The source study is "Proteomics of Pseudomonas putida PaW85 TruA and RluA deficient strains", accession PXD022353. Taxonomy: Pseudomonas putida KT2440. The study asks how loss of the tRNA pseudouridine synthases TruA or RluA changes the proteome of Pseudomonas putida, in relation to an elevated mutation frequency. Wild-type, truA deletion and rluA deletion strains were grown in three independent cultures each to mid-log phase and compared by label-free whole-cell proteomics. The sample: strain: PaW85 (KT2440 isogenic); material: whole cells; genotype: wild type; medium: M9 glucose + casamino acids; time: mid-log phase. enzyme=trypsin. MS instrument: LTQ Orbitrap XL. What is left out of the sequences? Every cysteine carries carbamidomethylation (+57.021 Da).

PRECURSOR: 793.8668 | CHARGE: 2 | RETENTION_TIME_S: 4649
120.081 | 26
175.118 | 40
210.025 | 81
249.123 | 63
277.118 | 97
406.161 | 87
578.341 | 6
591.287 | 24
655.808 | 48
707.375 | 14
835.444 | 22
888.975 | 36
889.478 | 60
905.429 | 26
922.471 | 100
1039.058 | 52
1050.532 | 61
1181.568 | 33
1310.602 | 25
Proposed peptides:
1. FEEMQSQEFQKR (0.99)
Modified residues: none; Chemical formula: C68H103N19O23S; Backbone bonds with an ion: 8 of 11; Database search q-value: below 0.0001; Protein's organism: Pseudomonas putida
What each peak is: {"Imm-F": 120.081, "y1": 175.118, "a2": 249.123, "b2": 277.118, "b3": 406.161, "y4": 578.341, "y9(2+)": 591.287, "y10(2+)": 655.808, "y5": 707.375, "y6": 835.444, "y7": 922.471, "y8": 1050.532, "y9": 1181.568, "y10": 1310.602}